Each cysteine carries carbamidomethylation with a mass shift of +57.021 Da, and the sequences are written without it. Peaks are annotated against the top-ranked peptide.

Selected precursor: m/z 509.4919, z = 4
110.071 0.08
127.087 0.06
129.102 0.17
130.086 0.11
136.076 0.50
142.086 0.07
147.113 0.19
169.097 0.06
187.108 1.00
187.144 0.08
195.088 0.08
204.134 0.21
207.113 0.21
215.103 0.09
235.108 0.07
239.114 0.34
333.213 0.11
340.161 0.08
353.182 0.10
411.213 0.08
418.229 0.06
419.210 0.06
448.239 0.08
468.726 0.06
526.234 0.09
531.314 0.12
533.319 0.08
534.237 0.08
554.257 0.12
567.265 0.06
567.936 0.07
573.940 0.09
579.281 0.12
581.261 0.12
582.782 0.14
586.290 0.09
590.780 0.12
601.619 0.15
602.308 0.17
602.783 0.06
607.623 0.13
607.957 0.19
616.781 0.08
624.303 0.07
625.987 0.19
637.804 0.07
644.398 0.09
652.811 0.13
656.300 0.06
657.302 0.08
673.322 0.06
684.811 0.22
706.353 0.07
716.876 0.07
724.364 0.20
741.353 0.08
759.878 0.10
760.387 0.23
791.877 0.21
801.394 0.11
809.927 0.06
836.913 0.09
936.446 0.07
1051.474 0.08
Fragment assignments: Imm-H 110.071, y1-H2O 129.102, y1-NH3 130.086, y1 147.113, a2 187.108, b2 215.103, int. TH 239.114, y3 333.213, int. THT 340.161, y7++ 411.213, y4 448.239, y8++ 468.726, b5 554.257, y15+++ 573.940, y5 579.281, y10++ 582.782, y16+++ 607.623, y16+++ isotope 607.957, y11-CH4SO++ 624.303, y12-CH4SO++ 652.811, y11++ 656.300, y12++ 684.811, b7-H2O 706.353, b7 724.364, y13++ 741.353, y14-CH4SO++ 759.878, y14++ 791.877, y8 936.446, y9 1051.474
Possible identities:
#1 DVTHTLGM(+15.99)LDDNKMDSVK - very strong
PTMs: oxidation on M8 | Chemical formula: C83H139N23O32S2 | Calculated mass: 2033.9398 Da | Cleavages seen: 14 of 17 | Species: Saccharomyces cerevisiae

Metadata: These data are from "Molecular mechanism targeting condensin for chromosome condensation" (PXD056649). The sample comes from Saccharomyces cerevisiae. Sample details: material: recombinant full-length Sgo1 with condensin holo-complex; treatment: BS3 crosslinking; extract: gel band, GluC then trypsin digest. The peptides result from digestion with trypsin. The spectra were recorded on Orbitrap Fusion Lumos.